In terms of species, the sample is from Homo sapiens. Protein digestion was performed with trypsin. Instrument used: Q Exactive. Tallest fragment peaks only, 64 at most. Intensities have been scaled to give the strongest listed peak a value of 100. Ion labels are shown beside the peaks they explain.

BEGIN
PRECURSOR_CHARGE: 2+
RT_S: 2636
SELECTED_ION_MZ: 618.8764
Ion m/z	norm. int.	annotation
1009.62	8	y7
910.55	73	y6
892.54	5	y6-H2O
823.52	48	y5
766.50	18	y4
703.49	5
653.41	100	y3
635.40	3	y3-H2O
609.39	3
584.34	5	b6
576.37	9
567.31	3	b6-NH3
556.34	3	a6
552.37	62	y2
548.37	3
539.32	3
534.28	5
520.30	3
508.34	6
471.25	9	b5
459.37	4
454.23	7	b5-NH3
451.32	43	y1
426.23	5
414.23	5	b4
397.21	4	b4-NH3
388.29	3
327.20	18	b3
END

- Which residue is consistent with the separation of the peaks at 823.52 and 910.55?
  The residue mass of serine (S) is 87.03, which matches the gap of 87.03.

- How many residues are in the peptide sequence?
  Residues: 9.

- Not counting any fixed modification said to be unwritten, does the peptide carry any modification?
  Yes, this peptide has a TMTpro tag on K9.

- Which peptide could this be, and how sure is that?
  1. INVSGLTTK[TMTpro]	99%